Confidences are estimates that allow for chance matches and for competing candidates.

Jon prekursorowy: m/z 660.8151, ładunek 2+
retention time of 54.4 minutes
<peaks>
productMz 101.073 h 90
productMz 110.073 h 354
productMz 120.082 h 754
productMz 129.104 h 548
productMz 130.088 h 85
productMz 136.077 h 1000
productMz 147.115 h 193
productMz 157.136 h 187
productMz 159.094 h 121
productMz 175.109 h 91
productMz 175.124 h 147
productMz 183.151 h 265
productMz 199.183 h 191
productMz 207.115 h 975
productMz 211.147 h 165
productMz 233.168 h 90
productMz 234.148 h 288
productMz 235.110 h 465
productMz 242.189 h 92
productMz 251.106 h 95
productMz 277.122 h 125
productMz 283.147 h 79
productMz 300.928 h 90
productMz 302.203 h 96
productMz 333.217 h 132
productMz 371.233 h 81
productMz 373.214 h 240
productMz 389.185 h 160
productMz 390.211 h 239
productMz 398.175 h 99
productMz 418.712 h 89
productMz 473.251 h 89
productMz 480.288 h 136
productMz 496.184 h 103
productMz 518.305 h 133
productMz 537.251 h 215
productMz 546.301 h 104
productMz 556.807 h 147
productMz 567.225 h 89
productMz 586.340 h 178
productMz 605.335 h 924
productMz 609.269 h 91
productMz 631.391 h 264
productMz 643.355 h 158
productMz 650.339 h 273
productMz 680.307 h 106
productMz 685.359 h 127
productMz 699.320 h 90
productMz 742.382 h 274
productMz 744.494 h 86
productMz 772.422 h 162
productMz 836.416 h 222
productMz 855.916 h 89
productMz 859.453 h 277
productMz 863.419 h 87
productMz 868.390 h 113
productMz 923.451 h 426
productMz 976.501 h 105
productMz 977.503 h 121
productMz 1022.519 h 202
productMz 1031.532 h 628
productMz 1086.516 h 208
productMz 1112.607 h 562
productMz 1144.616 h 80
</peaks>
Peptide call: SFYSWLM[Oxidation]TNR, 99%
Calculated monoisotopic mass: 1319.5969 Da | Precursor mass error: +14.2 ppm | Share of listed intensity explained: 41% | Bonds covered: 6 of 9 | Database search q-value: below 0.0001 | Precursor neutral mass: 1319.616 Da | Stretches of unproven order: S1-F2, T8-R10
Annotation:
mz,ion
390.211,y3
537.251,y4
650.339,y5
836.416,y6
418.712,y6++
923.451,y7
1086.516,y8
235.110,b2
398.175,b3
473.251,y4-CH4SO
586.340,y5-CH4SO
772.422,y6-CH4SO
859.453,y7-CH4SO
1022.519,y8-CH4SO
207.115,a2
120.082,immonium F
136.077,immonium Y
159.094,immonium W

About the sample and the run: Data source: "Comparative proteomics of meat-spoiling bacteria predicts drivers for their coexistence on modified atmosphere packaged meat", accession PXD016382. Recorded for this sample: material: bacterial cells; medium: meat simulation medium; time: exponential growth phase. The proteins were cleaved with trypsin. Tandem mass spectra were obtained on Q Exactive HF-X by means of HCD fragmentation.